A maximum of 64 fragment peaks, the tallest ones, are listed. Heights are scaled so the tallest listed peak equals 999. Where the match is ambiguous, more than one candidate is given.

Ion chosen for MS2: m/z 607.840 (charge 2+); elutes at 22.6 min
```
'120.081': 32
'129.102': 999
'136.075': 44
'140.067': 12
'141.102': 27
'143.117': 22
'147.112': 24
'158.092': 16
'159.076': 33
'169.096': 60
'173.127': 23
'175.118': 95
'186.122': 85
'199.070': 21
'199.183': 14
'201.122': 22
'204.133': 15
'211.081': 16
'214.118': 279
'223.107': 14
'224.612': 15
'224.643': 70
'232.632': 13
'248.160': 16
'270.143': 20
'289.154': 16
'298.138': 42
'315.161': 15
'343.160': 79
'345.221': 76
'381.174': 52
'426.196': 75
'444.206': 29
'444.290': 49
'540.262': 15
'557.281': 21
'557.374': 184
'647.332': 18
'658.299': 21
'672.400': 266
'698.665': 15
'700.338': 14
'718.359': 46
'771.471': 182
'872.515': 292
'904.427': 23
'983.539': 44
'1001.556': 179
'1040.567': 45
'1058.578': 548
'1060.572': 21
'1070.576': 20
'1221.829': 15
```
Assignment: (cam)-VGETVDLVGLR
Estimated probability: 80%
Measured neutral mass: 1213.665 Da
Marked peaks:
129.10	a1
158.09	y1-NH3
173.13	int TV-CO
175.12	y1
186.12	a2
201.12	int TV
214.12	b2
315.16	a3
343.16	b3
345.22	y3
426.20	b4-H2O
444.21	b4
444.29	y4
557.37	y5
658.30	b6
672.40	y6
771.47	y7
872.52	y8
983.54	y9-H2O
1001.56	y9
1058.58	y10

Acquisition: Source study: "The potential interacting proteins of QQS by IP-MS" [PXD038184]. Organism: Arabidopsis thaliana. Digestion: trypsin. Precursors were fragmented using HCD; instrument: LTQ.